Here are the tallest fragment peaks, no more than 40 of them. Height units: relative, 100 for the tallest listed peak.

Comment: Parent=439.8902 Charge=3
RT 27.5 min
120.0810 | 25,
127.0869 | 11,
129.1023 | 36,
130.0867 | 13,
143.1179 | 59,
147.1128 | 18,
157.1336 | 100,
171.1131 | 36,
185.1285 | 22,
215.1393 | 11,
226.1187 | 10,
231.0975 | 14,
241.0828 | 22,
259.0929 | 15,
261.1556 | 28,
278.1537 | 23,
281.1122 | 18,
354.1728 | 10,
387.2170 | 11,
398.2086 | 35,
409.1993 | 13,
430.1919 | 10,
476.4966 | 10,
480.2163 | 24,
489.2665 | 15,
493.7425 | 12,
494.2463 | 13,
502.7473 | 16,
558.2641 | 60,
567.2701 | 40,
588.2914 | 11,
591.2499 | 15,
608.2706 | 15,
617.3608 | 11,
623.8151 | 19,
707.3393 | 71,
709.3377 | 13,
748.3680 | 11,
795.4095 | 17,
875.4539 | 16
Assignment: ALEEQ[+0.9840]EKVENK (very high, 99%)
Modifications: deamidation on Q5 | Calculated mass: 1316.6460 Da | Bonds covered: 8 of 10 | Species: Homo sapiens | Precursor neutral mass: 1316.649 Da | Order not fixed by the main ion series: Q5-E6, V8-E9
Marked peaks:
m/z 147.1128: y1
m/z 261.1556: y2
m/z 489.2665: y4
m/z 617.3608: y5
m/z 875.4539: y7
m/z 502.7473: y8++
m/z 567.2701: y9++
m/z 623.8151: y10++
m/z 185.1285: b2
m/z 129.1023: y1-H2O
m/z 130.0867: y1-NH3
m/z 493.7425: y8-H2O++
m/z 558.2641: y9-H2O++
m/z 157.1336: a2
m/z 494.2463: y8-H2O++ iso1

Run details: The specimen is from Homo sapiens. Dissociation method: HCD.